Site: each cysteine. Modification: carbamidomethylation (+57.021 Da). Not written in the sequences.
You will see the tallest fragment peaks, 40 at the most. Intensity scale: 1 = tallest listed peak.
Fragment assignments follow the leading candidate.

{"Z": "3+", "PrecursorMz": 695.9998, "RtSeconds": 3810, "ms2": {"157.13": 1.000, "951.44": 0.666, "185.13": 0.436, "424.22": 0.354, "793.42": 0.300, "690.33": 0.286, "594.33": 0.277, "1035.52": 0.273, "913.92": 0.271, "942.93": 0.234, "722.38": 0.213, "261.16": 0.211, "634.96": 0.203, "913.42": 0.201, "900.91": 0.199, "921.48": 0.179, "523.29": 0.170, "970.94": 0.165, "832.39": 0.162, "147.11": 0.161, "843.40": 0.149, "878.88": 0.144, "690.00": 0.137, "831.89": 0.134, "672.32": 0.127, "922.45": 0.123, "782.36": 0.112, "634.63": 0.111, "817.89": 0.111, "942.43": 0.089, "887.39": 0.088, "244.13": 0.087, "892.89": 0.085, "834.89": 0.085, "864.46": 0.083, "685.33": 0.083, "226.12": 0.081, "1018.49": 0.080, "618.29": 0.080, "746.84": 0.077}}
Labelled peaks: 147.11 y1 +K, 261.16 y2 +N, 424.22 y3 +Y, 523.29 y4 +V, 594.33 y5 +A, 722.38 y6 +Q, 793.42 y7 +A, 864.46 y8 +A, 921.48 y9 +G, 1035.52 y10 +N, 900.91 y17 2+, 951.44 y18 2+ +T, 634.63 y18 3+, 672.32 y19 3+ +L, 185.13 b2 +AL, 244.13 y2-NH3, 1018.49 y10-NH3, 942.43 y18-H2O 2+, 942.93 y18-NH3 2+, 157.13 a2, 690.00 p-H2O 3+, 690.33 p-NH3 3+, 634.96 y18 3+ iso1
Putative peptide: ALTDNAQSLVNGAAQAVYNK and a calcium ion in place of two protons (+37.947 Da), position not fixed by the fragments, 90%
Source protein: C-phycocyanin alpha subunit (cpcA, Q54715)
Protein's organism: Synechocystis sp.
Precursor neutral mass: 2084.978 Da

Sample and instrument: The material is from Synechocystis sp. PCC 6803 substr. GT-S. Sample conditions: treatment: BS3 chemical cross-linking. The proteins had been digested by trypsin. Measured on Q Exactive HF.